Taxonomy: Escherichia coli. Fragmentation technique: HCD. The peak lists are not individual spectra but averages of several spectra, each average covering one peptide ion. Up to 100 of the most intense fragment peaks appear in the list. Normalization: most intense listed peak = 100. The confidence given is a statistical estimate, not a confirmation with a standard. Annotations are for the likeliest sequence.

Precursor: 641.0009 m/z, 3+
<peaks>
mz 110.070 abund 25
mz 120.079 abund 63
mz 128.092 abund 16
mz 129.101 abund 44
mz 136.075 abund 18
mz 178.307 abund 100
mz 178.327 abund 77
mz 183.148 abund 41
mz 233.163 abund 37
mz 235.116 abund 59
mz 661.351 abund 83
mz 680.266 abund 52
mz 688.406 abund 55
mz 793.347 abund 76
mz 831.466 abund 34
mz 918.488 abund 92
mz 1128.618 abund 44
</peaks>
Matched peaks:
- 661.35: y6
- 831.47: y8
- 918.49: y9
- 1128.62: y11
- 680.27: b6
- 793.35: b7
Assignment: M[Oxidation]M[Oxidation]SALNLPLSGIQSTLGR (0.90)
Mods: oxidation on M1 and oxidation on M2
Formula: C80H141N23O27S2
Calculated mass: 1919.9809 Da
Matched intensity: 42%
From protein: Hydrogenase-1 large chain (hyaB, P0ACD8)
Position in protein: 434-451
Species: Escherichia coli
Order not shown by the fragments: M1-N6, P8-L9, G11-I12, Q13-R18